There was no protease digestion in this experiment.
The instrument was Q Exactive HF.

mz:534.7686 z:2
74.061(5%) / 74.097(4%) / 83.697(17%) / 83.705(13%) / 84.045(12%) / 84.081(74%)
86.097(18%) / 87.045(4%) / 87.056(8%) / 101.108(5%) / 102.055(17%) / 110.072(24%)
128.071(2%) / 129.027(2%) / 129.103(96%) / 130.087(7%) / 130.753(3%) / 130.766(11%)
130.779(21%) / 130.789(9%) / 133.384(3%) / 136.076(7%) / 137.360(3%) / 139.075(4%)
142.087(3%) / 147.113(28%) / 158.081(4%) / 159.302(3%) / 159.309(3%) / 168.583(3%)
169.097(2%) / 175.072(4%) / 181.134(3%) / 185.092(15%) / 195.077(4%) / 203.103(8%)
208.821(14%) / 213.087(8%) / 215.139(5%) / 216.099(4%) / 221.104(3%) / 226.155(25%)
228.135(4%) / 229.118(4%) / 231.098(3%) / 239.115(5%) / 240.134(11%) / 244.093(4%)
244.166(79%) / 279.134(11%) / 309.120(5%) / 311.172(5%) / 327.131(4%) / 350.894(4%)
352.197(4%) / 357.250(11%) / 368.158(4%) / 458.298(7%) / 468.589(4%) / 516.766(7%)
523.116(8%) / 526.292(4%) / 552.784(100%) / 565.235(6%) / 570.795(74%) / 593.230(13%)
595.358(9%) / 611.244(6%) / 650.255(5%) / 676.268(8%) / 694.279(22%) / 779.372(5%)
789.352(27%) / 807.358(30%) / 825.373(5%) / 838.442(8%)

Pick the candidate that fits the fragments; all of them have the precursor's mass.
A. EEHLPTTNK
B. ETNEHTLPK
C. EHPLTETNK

B (ETNEHTLPK). Matched b and y ions: 1 for A, 9 for B and 1 for C.

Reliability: secure
Annotation: 74.061 imm(T); 84.045 imm(E-18); 84.081 imm(K-17); 86.097 imm(L/I); 87.056 imm(N); 101.108 imm(K); 102.055 a1; 110.072 imm(H); 129.103 y1-18; 130.087 y1-17; 147.113 y1; 203.103 a2; 213.087 b2-18; 226.155 y2-18; 231.098 b2; 244.166 y2; 327.131 b3-18; 352.197 HTL internal; 357.250 y3; 368.158 EHT internal; 458.298 y4; 593.230 b5-18; 595.358 y5; 611.244 b5; 694.279 b6-18; 807.358 b7-18; 825.373 b7; 838.442 y7